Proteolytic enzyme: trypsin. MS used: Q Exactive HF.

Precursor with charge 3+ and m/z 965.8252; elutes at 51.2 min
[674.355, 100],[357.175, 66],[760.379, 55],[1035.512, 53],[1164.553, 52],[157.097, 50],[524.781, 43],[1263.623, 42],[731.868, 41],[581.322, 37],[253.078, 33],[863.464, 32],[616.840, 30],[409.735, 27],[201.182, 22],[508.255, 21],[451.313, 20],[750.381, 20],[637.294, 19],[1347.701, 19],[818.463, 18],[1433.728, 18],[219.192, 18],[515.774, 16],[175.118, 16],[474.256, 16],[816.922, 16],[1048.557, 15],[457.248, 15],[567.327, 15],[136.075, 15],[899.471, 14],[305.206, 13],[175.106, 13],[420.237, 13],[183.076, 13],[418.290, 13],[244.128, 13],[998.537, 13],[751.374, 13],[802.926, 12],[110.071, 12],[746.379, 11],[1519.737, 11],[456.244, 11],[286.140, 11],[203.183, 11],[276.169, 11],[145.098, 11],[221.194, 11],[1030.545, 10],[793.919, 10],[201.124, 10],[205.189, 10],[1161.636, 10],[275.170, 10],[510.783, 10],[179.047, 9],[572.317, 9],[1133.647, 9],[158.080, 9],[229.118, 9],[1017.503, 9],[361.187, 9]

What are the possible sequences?
(itraq8)-LREDETIADN(deam)GIVEGDIIEMTTR - 0.99

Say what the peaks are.
m/z 175.118: y1
m/z 201.124: VE-CO internal
m/z 229.118: VE internal
m/z 276.169: y2
m/z 286.140: N(deam)GI internal
m/z 409.735: b4(2+)
m/z 418.290: b1
m/z 474.256: b5(2+)
m/z 508.255: y4
m/z 515.774: b6-H2O(2+)
m/z 524.781: b6(2+)
m/z 572.317: b7-H2O(2+)
m/z 581.322: b7(2+)
m/z 616.840: b8(2+)
m/z 637.294: y5
m/z 674.355: b9(2+)
m/z 731.868: b10(2+)
m/z 750.381: y6
m/z 751.374: b11-H2O(2+)
m/z 760.379: b11(2+)
m/z 816.922: b12(2+)
m/z 818.463: b4
m/z 863.464: y7
m/z 1017.503: y9-H2O
m/z 1030.545: b6-H2O
m/z 1035.512: y9
m/z 1048.557: b6
m/z 1133.647: a7
m/z 1161.636: b7
m/z 1164.553: y10
m/z 1263.623: y11
m/z 1347.701: b9
m/z 1433.728: y13
m/z 1519.737: b11

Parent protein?
Ubiquitin (C7M84_025112, A0A3R7MG49), residues 236 to 258; number of other genes with the same peptide: 1.

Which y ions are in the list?
y1, y2, y4, y5, y6, y7, y9, y10, y11 and y13.